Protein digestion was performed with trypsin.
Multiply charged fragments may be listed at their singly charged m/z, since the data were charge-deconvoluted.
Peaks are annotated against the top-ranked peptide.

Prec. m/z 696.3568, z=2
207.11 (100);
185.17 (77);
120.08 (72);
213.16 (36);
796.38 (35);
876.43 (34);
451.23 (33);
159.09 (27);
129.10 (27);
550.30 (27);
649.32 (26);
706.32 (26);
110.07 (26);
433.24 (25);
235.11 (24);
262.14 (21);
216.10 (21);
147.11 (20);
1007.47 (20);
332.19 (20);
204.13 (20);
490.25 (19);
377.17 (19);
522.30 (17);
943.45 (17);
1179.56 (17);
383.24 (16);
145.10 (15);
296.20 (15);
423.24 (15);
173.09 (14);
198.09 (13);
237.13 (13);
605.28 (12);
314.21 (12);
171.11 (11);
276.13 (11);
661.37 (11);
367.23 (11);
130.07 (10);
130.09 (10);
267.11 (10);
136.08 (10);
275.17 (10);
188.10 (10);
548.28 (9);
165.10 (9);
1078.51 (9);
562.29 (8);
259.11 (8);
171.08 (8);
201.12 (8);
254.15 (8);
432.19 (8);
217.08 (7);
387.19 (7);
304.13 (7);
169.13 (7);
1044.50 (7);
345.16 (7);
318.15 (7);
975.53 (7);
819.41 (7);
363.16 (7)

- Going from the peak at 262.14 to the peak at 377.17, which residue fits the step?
  Spacing 115.03 -> aspartate (D), residue mass 115.03.

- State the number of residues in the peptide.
  13 amino acid residues.

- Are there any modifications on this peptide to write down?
  Negative.

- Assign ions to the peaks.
  y(1) +K (147.11), y(2) +D (262.14), y(3) +D (377.17), y(4) +I (490.25), y(5) +D (605.28), y(6) +T (706.32), y(7) +I (819.41), y(8) +G (876.43), y(9) +M (1007.47), y(10) +A (1078.51), y(11) +T (1179.56), b(2) +LV (213.16), b(3) +T (314.21), y(1)-H2O (129.10), y(1)-NH3 (130.09), y(6)-NH3^2 (345.16), b(3)-H2O (296.20), b(4)-H2O (367.23), a(2) (185.17), int. TAM (304.13), int. GITD (387.19)

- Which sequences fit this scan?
  LVTAMGITDIDDK
Assignment confidence: high, 99%

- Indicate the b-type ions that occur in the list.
  b2 and b3.